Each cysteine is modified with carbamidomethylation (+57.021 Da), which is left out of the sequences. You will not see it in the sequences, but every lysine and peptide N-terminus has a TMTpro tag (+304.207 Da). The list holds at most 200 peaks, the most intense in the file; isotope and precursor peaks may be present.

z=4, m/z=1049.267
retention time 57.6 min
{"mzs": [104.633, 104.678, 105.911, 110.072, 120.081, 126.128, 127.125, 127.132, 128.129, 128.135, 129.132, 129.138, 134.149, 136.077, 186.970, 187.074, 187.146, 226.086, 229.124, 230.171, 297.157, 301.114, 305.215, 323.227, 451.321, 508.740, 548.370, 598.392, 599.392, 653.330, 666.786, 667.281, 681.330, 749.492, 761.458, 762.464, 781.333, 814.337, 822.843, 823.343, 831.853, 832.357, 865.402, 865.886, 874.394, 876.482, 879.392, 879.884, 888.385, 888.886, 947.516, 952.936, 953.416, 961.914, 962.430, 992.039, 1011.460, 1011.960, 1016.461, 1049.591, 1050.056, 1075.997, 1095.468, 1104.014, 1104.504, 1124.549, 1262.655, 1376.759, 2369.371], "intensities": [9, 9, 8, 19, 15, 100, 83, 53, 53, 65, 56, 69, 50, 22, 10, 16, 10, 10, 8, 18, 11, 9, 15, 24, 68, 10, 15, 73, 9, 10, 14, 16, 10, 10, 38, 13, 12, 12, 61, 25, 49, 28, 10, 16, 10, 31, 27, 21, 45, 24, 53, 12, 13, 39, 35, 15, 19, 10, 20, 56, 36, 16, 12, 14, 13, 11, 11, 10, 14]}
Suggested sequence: HDSEQDNSDNNTIFVQGLGENVTIESVADYFK
Conf.: highly likely
Elemental formula: C169[13C]14H279N43[15N]4O65; Monoisotopic mass: 4193.0322 Da; Intensity explained: 60%; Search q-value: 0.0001; Neutral mass: 4193.039 Da; Order not shown by the fragments: H1-D6, N7-D9, N10-I24, E25-V27
Marked peaks:
451.321	y1+ +K
598.392	y2+ +F
761.458	y3+ +Y
876.482	y4+ +D
947.516	y5+ +A
1262.655	y8+ +ESV
1016.461	b6+
508.740	b6++
666.786	b9++ +NSD
822.843	b12-NH3++
879.392	b13-NH3++
187.074	int. GE
301.114	int. GEN
110.072	imm H
120.081	imm F
136.077	imm Y
305.215	cleaved tag
126.128	tag reporter
127.125	tag reporter
127.132	tag reporter
128.129	tag reporter
128.135	tag reporter
129.132	tag reporter
129.138	tag reporter
134.149	tag reporter
599.392	y2+ isotope
762.464	y3+ isotope
823.343	b12-NH3++ isotope

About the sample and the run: The sample under study is from Mus musculus. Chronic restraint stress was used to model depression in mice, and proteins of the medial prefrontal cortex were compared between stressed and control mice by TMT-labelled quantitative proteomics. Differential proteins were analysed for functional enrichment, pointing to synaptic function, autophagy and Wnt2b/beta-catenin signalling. The protease used was trypsin. The instrument used was Orbitrap Fusion Lumos.